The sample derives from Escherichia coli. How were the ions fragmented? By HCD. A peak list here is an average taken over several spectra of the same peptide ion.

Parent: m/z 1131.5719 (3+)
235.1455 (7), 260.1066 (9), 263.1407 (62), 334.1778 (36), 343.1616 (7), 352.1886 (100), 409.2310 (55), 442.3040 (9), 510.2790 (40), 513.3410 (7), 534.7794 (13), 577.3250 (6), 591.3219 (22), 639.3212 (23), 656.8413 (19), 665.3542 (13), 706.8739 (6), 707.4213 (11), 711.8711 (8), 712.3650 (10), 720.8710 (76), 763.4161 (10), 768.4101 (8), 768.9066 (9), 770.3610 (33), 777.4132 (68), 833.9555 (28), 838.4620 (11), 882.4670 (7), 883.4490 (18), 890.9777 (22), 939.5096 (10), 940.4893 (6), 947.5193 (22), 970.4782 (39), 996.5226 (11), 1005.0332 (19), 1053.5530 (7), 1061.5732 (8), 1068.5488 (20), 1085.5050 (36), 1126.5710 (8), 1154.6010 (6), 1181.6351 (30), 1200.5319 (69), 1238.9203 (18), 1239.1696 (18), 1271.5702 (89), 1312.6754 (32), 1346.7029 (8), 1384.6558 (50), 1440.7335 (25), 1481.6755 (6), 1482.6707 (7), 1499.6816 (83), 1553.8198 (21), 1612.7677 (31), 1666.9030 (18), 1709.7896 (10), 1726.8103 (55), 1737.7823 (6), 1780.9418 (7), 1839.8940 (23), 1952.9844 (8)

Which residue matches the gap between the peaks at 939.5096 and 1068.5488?
A residue mass of 129.0426, that of glutamate (E), matches the observed gap of 129.0392.

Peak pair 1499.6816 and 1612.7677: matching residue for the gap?
A difference of 113.0861 is observed; it matches leucine or isoleucine (L/I), residue mass 113.0841.

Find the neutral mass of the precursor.
3391.694 Da, the result of (m/z minus 1.00728) times 3.

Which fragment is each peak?
260.1066 MQ internal, 343.1616 NLD internal, 409.2310 y3, 442.3040 b4, 510.2790 y4, 513.3410 b5, 534.7794 b10++, 591.3219 b11++, 639.3212 y5, 656.8413 b12++, 707.4213 b7, 711.8711 b13-H2O++, 712.3650 b13-NH3++, 720.8710 b13++, 768.4101 b14-H2O++, 768.9066 b14-NH3++, 770.3610 y6, 777.4132 b14++, 833.9555 b15++, 838.4620 b8, 882.4670 b16-NH3++, 883.4490 y7, 890.9777 b16++, 939.5096 b9, 947.5193 b17++, 970.4782 y8, 996.5226 b18-NH3++, 1005.0332 b18++, 1061.5732 b19++, 1068.5488 b10, 1085.5050 y9, 1154.6010 b21++, 1181.6351 b11, 1200.5319 y10, 1271.5702 y11, 1312.6754 b12, 1384.6558 y12, 1440.7335 b13, 1481.6755 y13-H2O, 1482.6707 y13-H2O isotope, 1499.6816 y13, 1553.8198 b14, 1612.7677 y14, 1666.9030 b15, 1709.7896 y15-NH3, 1726.8103 y15, 1780.9418 b16, 1839.8940 y16, 1952.9844 y17

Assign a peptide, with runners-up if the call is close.
1. KSLIAGHMTEIMQLLNLDLADDSLMETPHR: near certain, 99%

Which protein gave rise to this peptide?
GTP cyclohydrolase 1 (folE, P0A6T5), residues 37 to 66.

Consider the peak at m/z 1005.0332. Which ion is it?
What appears at m/z 1005.0332 is b18++, namely the first 18 residues (KSLIAGHMTEIMQLLNLD), charge 2+.